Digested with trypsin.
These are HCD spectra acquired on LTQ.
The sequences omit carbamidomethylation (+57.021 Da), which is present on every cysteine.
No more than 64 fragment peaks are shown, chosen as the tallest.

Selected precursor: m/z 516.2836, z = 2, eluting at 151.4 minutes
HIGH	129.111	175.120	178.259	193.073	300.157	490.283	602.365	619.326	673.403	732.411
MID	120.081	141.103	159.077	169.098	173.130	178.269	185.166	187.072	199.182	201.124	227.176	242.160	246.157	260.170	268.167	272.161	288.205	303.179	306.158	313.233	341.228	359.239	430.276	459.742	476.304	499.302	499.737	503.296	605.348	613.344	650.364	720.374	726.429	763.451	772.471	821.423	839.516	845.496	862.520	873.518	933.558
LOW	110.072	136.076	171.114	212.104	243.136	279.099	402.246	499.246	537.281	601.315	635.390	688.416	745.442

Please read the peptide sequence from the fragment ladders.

The precursor, m/z 516.2836 with charge state 2+, has neutral mass 1030.553 Da.

In the y series, reading runs from the C-terminus and begins at water plus a proton (19.018):
y1 175.120: +156.102 = R
y2 246.157: +71.037 = A
y3 359.239: +113.082 = L/I
y4 490.283: +131.044 = M
y5 619.326: +129.043 = E
y6 732.411: +113.085 = L/I
y7 845.496: +113.085 = L/I
Remaining mass between the last y ion and MH+: 186.06 = perhaps W, or A + D, or E + G (order unknown)

Start at 1.007 (a proton) and follow the b series from the N-terminus:
b 187.072: +186.065 = perhaps W, or A + D, or E + G (order unknown)
b 300.157: +113.085 = L/I

Combined: [186.065]LLEMLAR. These steps give only the mass of each gap. Mass does not tell L from I, so L stands for either.

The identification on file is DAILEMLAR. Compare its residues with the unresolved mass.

186.065: DA, 186.064 by calculation
The whole peptide comes to 1030.548 Da, against 1030.553 measured.

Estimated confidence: 0.99
Fragment assignments: {"a2": 159.077, "y1": 175.120, "b2": 187.072, "y2": 246.157, "a3": 272.161, "b3": 300.157, "y3": 359.239, "y4": 490.283, "y5-H2O": 601.315, "y5": 619.326, "y6": 732.411, "y7": 845.496}